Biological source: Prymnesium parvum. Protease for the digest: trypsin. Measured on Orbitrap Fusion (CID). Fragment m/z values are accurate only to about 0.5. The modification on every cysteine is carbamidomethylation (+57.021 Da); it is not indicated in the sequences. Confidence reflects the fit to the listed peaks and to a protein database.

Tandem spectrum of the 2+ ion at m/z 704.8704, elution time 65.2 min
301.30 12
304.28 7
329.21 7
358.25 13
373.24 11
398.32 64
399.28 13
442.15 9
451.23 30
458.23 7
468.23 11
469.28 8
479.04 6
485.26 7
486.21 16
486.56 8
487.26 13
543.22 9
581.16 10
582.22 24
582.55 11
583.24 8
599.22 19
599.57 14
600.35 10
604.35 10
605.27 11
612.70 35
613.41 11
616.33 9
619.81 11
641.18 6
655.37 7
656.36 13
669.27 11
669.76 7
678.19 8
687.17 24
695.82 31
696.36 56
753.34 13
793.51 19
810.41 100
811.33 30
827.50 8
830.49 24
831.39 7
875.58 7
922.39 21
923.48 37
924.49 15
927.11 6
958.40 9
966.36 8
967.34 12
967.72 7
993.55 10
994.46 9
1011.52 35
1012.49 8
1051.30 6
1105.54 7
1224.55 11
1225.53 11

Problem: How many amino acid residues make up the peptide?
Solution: 15 residues.

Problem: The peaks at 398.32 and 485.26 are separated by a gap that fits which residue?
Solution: A residue mass of 87.03, that of serine (S), matches the observed gap of 86.94.

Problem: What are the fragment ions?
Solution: y3+ = 301.30, y4+ = 398.32, y5+ = 485.26, y6+ = 582.22, y7+ = 696.36, y8+ = 753.34, y9+ = 810.41, y10+ = 923.48, b4+ = 373.24, b5+ = 486.21, b6+ = 599.22, b7+ = 656.36, b9+ = 827.50, b11+ = 1011.52, y7-H2O+ = 678.19, b11-H2O+ = 993.55, a5+ = 458.23, b5-H2O+ or y5-NH3+ = 468.23, precursor-H2O++ = 695.82, y4+ iso1 = 399.28, y9+ iso1 = 811.33, b11+ iso1 = 1012.49

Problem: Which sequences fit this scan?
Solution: LSGDLLGGNPSPPGK
Match confidence: 99%

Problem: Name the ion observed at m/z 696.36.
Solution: For m/z 696.36, the assignment is y7+: the last 7 residues (NPSPPGK), charge 1+.

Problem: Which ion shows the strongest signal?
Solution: You are looking at y9+ at m/z 810.41, which corresponds to the last 9 residues (GGNPSPPGK), charge 1+.

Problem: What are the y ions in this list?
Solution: y3, y4, y5, y6, y7, y8, y9 and y10.

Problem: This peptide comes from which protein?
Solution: IPT/TIG domain-containing protein (AB1Y20_017818, A0AB34JN64), residues 1813 to 1827.